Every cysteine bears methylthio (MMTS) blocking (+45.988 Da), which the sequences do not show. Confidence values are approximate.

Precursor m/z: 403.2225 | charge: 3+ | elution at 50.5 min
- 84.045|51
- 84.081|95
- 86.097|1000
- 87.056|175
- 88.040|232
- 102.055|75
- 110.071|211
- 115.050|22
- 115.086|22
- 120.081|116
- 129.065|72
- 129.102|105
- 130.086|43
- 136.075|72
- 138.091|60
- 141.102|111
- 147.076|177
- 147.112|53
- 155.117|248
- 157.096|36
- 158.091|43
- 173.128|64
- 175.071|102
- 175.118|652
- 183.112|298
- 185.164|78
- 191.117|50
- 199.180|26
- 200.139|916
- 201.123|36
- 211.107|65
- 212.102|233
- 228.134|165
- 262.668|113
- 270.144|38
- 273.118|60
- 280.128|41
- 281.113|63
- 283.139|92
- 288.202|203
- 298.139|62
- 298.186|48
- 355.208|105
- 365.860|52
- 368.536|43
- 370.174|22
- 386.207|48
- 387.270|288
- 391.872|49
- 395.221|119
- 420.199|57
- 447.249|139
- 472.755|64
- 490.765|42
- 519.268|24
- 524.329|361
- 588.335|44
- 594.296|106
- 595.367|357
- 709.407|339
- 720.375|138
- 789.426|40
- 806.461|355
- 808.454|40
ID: NLSSPNAHVIR 0.99
Share of listed intensity explained: 74%; Bonds covered: 9 of 10; Measured neutral mass: 1206.646 Da; Order not fixed by the main ion series: N1-L2
Annotated peaks:
imm. L/I	86.097
a1	87.056
imm. H	110.071
SS-CO internal	147.076
y1-NH3	158.091
LS-CO internal	173.128
SS internal	175.071
y1	175.118
LS-H2O internal	183.112
a2	200.139
LS internal	201.123
b2-NH3	211.107
PN internal	212.102
b2	228.134
y4(2+)	262.668
PNA internal	283.139
y2	288.202
b3-NH3	298.139
y5(2+)	298.186
y6(2+)	355.208
SPNA internal	370.174
y3	387.270
y7-NH3(2+)	395.221
PNAH internal	420.199
y8(2+)	447.249
y9(2+)	490.765
PNAHV internal	519.268
y4	524.329
y5	595.367
y6	709.407
y7	806.461

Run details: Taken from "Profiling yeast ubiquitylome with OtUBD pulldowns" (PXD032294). Taxon: Saccharomyces cerevisiae. Experimental condition: material: whole cell lysate, affinity pulldown eluate; medium: YPD; time: mid-exponential phase. The sample was digested using trypsin. Instrument of acquisition: Q Exactive.